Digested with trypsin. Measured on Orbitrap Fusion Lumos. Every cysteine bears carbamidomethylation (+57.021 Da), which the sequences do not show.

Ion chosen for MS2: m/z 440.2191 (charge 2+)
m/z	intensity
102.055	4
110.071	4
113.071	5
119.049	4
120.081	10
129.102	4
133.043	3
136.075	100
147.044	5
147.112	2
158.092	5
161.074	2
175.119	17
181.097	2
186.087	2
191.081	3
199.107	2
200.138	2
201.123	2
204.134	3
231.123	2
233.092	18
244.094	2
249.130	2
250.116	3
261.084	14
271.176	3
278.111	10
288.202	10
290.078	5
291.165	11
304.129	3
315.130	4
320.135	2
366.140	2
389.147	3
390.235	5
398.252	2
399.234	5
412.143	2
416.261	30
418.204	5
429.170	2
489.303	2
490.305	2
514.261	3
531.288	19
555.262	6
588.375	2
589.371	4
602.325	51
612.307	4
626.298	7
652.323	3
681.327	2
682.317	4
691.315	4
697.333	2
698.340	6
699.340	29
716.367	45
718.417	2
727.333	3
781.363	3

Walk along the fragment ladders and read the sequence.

From precursor m/z 440.2191 and charge 2+, the neutral mass comes to 878.424 Da.

y series from the C-terminal end, starting value H2O + H+ (19.018):
y1 175.119: +156.101 = R
y2 288.202: +113.083 = L/I
y3 416.261: +128.059 = Q
y4 531.288: +115.027 = D
y5 602.325: +71.037 = A
y6 716.367: +114.042 = N
Last y ion to MH+: 163.06 = Y

The matching peptide is YNADQIR; 878.425 Da is its calculated mass. The steps do not tell L from I, so the letters chosen there are not shown by the ladders.

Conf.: 99%
Explained peaks:
* 175.119 = y1
* 288.202 = y2
* 416.261 = y3
* 531.288 = y4
* 602.325 = y5
* 716.367 = y6
* 278.111 = b2
* 158.092 = y1-17
* 271.176 = y2-17
* 398.252 = y3-18
* 399.234 = y3-17
* 514.261 = y4-17
* 699.340 = y6-17
* 261.084 = b2-17
* 250.116 = a2
* 186.087 = int NA
* 244.094 = int DQ
* 315.130 = int ADQ
* 429.170 = int NADQ
* 136.075 = immonium Y